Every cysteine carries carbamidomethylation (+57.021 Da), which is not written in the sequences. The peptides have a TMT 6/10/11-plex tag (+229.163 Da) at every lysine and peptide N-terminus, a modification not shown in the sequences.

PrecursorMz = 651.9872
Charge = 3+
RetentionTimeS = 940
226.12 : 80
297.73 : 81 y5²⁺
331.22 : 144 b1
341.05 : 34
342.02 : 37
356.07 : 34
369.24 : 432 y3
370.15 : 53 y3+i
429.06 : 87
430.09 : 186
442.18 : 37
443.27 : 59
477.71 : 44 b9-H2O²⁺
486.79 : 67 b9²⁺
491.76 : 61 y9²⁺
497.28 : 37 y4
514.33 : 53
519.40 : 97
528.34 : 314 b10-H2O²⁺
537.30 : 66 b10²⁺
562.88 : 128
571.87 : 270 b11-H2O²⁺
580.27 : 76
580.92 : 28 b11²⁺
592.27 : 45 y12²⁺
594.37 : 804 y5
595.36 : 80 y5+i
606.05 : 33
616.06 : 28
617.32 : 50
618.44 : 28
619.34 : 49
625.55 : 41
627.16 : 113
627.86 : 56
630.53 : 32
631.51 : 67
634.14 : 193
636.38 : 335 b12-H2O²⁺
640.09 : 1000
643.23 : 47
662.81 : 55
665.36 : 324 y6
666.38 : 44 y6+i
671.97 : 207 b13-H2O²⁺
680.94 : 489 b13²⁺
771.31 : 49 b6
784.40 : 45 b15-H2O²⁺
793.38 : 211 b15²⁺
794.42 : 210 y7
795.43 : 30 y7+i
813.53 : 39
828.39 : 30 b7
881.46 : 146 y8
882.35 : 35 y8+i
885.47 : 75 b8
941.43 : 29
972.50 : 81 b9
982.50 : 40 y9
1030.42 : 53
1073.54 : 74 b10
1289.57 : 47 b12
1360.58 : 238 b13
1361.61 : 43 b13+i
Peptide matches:
  TPGNGDGGSTSEAPQPPR [99%]
Formula: C77[13C]4H129N24[15N]O31
Calculated monoisotopic mass: 1952.9391 Da
Precursor error: +0.3 ppm
Backbone bonds with an ion: 11 of 17
From protein: Mortality factor 4-like protein 2 (MORF4L2, Q15014)
Location: 82-99
Organism: Homo sapiens
Observed mass: 1952.940 Da

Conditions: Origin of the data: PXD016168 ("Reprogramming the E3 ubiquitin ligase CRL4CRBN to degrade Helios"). The sample analysed here came from Homo sapiens. Conditions of this sample: run type: fraction series; strain: Jurkat; material: cells; health: T-cell acute lymphoblastic leukemia cell line; time: 4 hours; tmt channels: vehicle (DMSO) x3, ALV1 1 µM, ALV2 1 µM; fraction: 4. Proteolytic enzyme: trypsin. Fragmentation by CID; spectra measured on Orbitrap Fusion Lumos. Fragment tolerance: 0.5 m/z.